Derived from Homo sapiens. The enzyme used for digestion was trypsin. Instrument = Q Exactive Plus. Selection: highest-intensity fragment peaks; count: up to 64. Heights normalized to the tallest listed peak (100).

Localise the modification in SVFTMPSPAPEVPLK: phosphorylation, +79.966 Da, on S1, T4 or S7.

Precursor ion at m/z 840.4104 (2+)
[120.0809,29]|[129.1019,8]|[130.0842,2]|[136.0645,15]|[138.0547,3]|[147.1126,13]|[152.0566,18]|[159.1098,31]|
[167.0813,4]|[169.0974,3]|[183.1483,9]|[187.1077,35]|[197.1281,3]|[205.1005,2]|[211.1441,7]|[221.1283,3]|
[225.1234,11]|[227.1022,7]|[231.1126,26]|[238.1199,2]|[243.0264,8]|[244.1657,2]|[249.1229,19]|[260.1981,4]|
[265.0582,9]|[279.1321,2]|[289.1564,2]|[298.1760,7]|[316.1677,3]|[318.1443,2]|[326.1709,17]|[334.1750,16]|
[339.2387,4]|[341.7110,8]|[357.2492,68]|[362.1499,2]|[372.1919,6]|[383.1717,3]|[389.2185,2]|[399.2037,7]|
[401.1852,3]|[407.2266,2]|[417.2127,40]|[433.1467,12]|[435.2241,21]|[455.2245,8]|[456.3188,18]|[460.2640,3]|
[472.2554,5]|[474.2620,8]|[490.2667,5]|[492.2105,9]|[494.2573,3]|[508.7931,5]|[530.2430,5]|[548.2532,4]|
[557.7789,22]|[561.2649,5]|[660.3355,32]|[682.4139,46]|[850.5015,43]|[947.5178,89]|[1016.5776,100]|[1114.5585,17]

When tested against b4+ at 435.2241, y10++ at 557.7789 and y10+ at 1114.5585, the placement at S7 holds and the placement at T4 does not. The signal assigned to b2+ at 187.1077, b4+ at 435.2241 and y10++ at 557.7789 is compatible with S7 and not with S1. The modification is placed on S7, which gives SVFTMPS(ph)PAPEVPLK.

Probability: 99%
Peak labels: imm F (120.08); y1-H2O+ (129.10); y1-NH3+ (130.08); y1+ (147.11); a2+ (159.11); b2-H2O+ (169.10); internal-PL-CO (183.15); b2+ (187.11); internal-VP (197.13); internal-PL (211.14); internal-FT-CO (221.13); internal-PE (227.10); internal-FT-H2O (231.11); internal-FT (249.12); y2+ (260.20); internal-PS(ph) (265.06); b3-H2O+ (316.17); internal-PEV (326.17); b3+ (334.18); y3-H2O+ (339.24); y3+ (357.25); a4+ (407.23); b4-H2O+ (417.21); internal-PS(ph)PA (433.15); b4+ (435.22); y4+ (456.32); y9-H3PO4++ (460.26); internal-PAPEV (494.26); y10-H3PO4++ (508.79); b5-H2O+ (548.25); y10++ (557.78); y6+ (682.41); y8+ (850.50); y10-H3PO4+ (1016.58); y10+ (1114.56)